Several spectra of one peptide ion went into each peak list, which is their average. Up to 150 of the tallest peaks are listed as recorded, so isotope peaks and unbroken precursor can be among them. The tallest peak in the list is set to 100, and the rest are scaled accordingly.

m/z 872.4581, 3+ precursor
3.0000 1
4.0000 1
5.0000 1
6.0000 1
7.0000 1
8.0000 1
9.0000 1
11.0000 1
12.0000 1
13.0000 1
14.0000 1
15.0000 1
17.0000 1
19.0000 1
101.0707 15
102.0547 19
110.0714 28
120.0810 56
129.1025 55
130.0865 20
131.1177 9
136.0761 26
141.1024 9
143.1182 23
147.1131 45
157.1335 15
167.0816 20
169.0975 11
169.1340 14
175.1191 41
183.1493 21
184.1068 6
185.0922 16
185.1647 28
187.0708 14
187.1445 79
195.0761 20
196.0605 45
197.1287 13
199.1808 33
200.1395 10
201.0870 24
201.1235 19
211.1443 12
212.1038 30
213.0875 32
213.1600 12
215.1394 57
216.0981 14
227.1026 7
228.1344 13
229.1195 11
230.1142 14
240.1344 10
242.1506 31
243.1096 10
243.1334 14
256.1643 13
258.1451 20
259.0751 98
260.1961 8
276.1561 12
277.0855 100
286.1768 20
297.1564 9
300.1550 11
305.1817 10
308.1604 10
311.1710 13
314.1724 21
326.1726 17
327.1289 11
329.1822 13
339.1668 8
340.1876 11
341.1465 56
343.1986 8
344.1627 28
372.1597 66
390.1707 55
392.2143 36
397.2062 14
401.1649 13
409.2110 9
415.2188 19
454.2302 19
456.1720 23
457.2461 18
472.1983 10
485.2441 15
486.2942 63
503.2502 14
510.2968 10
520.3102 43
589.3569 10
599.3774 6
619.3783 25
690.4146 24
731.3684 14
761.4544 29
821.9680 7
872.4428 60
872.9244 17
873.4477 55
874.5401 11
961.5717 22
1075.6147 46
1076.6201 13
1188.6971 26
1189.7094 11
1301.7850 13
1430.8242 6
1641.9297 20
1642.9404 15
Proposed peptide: EM(ox)LIADGIDPNELLNSLAAVKSGTK
Assignment confidence: high, 99%
Molecular formula: C112H191N29O40S | Calculated monoisotopic mass: 2614.3524 Da | Intensity explained: 46% | Order not fixed by the main ion series: E1-M2, A5-D9, P10-N11, G23-T24
Assigned peaks: 102.0547: a1+; 129.1025: y1-H2O+; 130.0865: y1-NH3+; 147.1131: y1+; 213.0875: b2-CH4SO+; 242.1506: internal AAV; 256.1643: internal LAA; 259.0751: b2-H2O+; 277.0855: b2+; 300.1550: internal IAD; 305.1817: y3+; 326.1726: b3-CH4SO+; 327.1289: internal DPN; 341.1465: internal PNE; 343.1986: internal SLAA; 372.1597: b3-H2O+; 390.1707: b3+; 392.2143: y4+; 401.1649: internal DGID; 454.2302: internal PNEL; 456.1720: internal DPNE; 485.2441: b4-H2O+; 503.2502: b4+; 510.2968: b5-CH4SO+; 520.3102: y5+; 619.3783: y6+; 690.4146: y7+; 761.4544: y8+; 874.5401: y9+; 961.5717: y10+; 1075.6147: y11+; 1076.6201: y11+ isotope; 1188.6971: y12+; 1189.7094: y12+ isotope; 1301.7850: y13+; 1430.8242: y14+; 1641.9297: y16+; 1642.9404: y16+ isotope

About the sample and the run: Sample organism: Escherichia coli. Fragmentation was carried out by HCD.